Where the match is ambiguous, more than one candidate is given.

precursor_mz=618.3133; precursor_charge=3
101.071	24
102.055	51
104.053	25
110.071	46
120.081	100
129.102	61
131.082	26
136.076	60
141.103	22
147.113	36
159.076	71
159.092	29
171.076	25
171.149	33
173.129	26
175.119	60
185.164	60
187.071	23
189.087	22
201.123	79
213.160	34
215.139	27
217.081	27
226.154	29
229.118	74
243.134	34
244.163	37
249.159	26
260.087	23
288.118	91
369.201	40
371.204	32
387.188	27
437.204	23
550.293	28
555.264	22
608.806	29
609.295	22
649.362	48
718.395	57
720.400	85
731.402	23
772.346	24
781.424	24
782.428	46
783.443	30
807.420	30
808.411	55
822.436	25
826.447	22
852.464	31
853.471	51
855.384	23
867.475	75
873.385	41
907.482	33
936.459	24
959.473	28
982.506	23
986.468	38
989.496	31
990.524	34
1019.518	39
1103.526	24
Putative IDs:
* ANM(ox)RDPATLFAVQQFK (strong)
Molecular formula: C82H129N23O24S; Calculated monoisotopic mass: 1851.9302 Da; Bonds covered: 7 of 15; Neutral mass: 1851.918 Da
Fragment ions:
101.071	24 imm. Q
102.055	51 unassigned
104.053	25 imm. M
110.071	46 unassigned
120.081	100 imm. F
129.102	61 y1-H2O
131.082	26 unassigned
136.076	60 unassigned
141.103	22 unassigned
147.113	36 y1
159.076	71 unassigned
159.092	29 unassigned
171.076	25 unassigned
171.149	33 unassigned
173.129	26 unassigned
175.119	60 unassigned
185.164	60 unassigned
187.071	23 unassigned
189.087	22 unassigned
201.123	79 unassigned
213.160	34 unassigned
215.139	27 unassigned
217.081	27 unassigned
226.154	29 unassigned
229.118	74 unassigned
243.134	34 unassigned
244.163	37 unassigned
249.159	26 unassigned
260.087	23 unassigned
288.118	91 unassigned
369.201	40 unassigned
371.204	32 unassigned
387.188	27 unassigned
437.204	23 b8 2+
550.293	28 y4
555.264	22 unassigned
608.806	29 unassigned
609.295	22 unassigned
649.362	48 y5
718.395	57 unassigned
720.400	85 y6
731.402	23 unassigned
772.346	24 b7
781.424	24 unassigned
782.428	46 unassigned
783.443	30 unassigned
807.420	30 unassigned
808.411	55 unassigned
822.436	25 unassigned
826.447	22 unassigned
852.464	31 unassigned
853.471	51 unassigned
855.384	23 b8-H2O
867.475	75 y7
873.385	41 b8
907.482	33 unassigned
936.459	24 unassigned
959.473	28 unassigned
982.506	23 unassigned
986.468	38 b9
989.496	31 unassigned
990.524	34 unassigned
1019.518	39 unassigned
1103.526	24 unassigned
Further peaks fit a co-eluting peptide: TGEVVGDGTSTSTVLAHAILADGHR (4+), giving 159.076 b2, 175.119 y1, 288.118 b3, 369.201 y3, 387.188 b4, 555.264 y5, 781.424 y7, 852.464 y8

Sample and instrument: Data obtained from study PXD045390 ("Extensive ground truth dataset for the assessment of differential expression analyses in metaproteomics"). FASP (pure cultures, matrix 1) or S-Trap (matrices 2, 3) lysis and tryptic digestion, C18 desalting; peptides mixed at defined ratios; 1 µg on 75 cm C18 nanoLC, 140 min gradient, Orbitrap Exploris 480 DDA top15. Digestion enzyme: trypsin. MS/MS on Orbitrap Exploris 480, fragmentation by HCD.